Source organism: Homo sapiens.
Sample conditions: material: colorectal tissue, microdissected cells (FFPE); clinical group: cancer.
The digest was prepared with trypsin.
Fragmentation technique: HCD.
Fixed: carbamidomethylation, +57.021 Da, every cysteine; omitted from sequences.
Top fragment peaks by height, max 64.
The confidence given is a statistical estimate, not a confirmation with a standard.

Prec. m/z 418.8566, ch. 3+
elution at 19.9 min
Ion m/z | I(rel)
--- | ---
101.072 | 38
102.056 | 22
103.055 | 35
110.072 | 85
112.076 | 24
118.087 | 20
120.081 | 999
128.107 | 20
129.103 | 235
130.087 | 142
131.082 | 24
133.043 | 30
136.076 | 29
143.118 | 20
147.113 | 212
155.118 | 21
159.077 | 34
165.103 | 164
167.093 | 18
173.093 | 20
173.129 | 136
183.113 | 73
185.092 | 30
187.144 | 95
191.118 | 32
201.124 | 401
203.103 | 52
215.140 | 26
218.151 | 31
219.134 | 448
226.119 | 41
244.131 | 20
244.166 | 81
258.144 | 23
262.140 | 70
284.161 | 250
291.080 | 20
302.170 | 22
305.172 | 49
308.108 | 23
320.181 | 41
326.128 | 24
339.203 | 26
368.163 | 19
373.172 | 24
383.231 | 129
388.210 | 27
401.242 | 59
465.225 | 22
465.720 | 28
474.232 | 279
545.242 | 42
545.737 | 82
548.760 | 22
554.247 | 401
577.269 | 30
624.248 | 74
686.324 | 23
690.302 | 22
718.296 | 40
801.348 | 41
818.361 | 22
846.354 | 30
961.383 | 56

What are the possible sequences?
FCTREGNQDK 0.99

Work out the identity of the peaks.
| m/z | ion |
|---|---|
| 101.072 | imm Q |
| 102.056 | imm E |
| 120.081 | imm F |
| 129.103 | y1-H2O |
| 130.087 | y1-NH3 |
| 133.043 | imm C(cam) |
| 147.113 | y1 |
| 244.131 | y2-H2O |
| 262.140 | y2 |
| 308.108 | b2 |
| 373.172 | y3-NH3 |
| 465.225 | y8-H2O++ |
| 465.720 | y8-NH3++ |
| 474.232 | y8++ |
| 545.242 | y9-H2O++ |
| 545.737 | y9-NH3++ |
| 554.247 | y9++ |
| 690.302 | y6 |